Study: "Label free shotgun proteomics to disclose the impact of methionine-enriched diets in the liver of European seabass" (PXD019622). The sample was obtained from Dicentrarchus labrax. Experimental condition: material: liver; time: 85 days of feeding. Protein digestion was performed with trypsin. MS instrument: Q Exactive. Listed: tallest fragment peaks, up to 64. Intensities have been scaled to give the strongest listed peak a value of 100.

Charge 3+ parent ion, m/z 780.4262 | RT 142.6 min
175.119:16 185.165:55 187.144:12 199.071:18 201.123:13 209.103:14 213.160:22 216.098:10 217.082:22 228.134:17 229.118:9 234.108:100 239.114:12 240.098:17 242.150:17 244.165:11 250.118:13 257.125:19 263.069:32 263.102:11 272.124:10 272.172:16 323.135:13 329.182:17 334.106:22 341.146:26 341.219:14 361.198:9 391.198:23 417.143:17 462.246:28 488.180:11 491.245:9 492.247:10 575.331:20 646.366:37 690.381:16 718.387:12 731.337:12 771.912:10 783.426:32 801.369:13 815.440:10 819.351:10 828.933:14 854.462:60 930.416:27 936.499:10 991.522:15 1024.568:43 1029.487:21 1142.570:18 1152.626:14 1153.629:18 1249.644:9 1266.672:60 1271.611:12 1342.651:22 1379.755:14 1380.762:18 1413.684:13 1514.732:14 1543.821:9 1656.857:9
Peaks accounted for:
175.12 y1
185.17 a2
213.16 b2
242.15 internal-GIA
329.18 internal-TLN
341.22 b3
361.20 y2
391.20 internal-LNY
462.25 y3
492.25 internal-TLNY
575.33 y4
646.37 y5
690.38 y12^2
771.91 y13^2
783.43 y6
828.93 y14^2
854.46 y7
991.52 y17-17^2
1024.57 y9
1152.63 y10
1153.63 y10 iso1
1249.64 y11-17
1266.67 y11
1379.76 y12
1380.76 y12 iso1
1656.86 y14
Call: VLQQTLNYINQGIAHALTWR [99%]
Modified residues: none
Chemical formula: C106H167N31O29
Precursor mass error: +0.9 ppm
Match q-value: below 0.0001
Protein's organism: Dicentrarchus labrax
Observed mass: 2338.257 Da